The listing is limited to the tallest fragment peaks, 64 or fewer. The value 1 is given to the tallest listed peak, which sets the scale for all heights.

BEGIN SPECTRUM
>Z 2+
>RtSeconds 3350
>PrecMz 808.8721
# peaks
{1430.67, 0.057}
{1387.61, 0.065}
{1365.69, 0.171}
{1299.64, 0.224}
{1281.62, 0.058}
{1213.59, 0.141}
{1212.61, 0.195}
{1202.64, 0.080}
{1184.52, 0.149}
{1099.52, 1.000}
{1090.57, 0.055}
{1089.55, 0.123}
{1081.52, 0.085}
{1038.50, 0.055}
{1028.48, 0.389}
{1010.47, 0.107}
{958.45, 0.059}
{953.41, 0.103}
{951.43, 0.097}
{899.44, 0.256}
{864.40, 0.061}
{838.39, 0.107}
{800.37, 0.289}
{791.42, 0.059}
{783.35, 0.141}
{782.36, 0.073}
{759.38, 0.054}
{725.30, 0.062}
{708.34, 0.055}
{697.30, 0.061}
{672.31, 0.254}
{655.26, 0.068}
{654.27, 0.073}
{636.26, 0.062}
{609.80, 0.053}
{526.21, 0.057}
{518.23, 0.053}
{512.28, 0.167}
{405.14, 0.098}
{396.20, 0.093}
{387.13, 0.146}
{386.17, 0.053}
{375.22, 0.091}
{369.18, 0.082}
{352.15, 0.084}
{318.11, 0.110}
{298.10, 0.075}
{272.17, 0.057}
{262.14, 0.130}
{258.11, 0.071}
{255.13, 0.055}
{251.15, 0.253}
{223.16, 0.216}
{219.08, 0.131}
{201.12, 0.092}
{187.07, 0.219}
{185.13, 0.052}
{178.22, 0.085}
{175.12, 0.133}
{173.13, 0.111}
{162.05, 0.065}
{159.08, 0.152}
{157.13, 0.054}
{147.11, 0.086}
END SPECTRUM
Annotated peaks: {"147.11": "y1", "262.14": "y2", "375.22": "y3", "512.28": "y4", "672.31": "y5", "800.37": "y6", "899.44": "y7", "1028.48": "y8", "1099.52": "y9", "1212.61": "y10", "1299.64": "y11", "1430.67": "y12", "187.07": "b2", "318.11": "b3", "405.14": "b4", "518.23": "b5", "782.36": "y6-H2O", "783.35": "y6-NH3", "1010.47": "y8-H2O", "1281.62": "y11-H2O", "387.13": "b4-H2O", "159.08": "a2", "157.13": "LA-CO internal", "173.13": "SL-CO internal", "185.13": "LA internal", "201.12": "SL internal", "219.08": "MS internal", "223.16": "HL-CO internal", "251.15": "HL internal", "298.10": "C[Carbamidomethyl]H internal"}
Interpretation: GEMSLAEVQC[Carbamidomethyl]HLDK
ID confidence: 99%
Could also be: none close
Mods: carbamidomethylation on C10 | Calculated monoisotopic mass: 1615.7334 Da | Explained intensity: 66% | Bonds covered: 12 of 13 | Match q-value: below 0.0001 | Taxon: Homo sapiens | Neutral mass: 1615.730 Da

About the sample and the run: Biological source: Homo sapiens. Sample conditions: material: retinal pigment epithelium, organelle-enriched fraction; clinical group: no AMD (Minnesota Grading System stage 1). Protein cleavage by trypsin. The instrument was Orbitrap Fusion Lumos.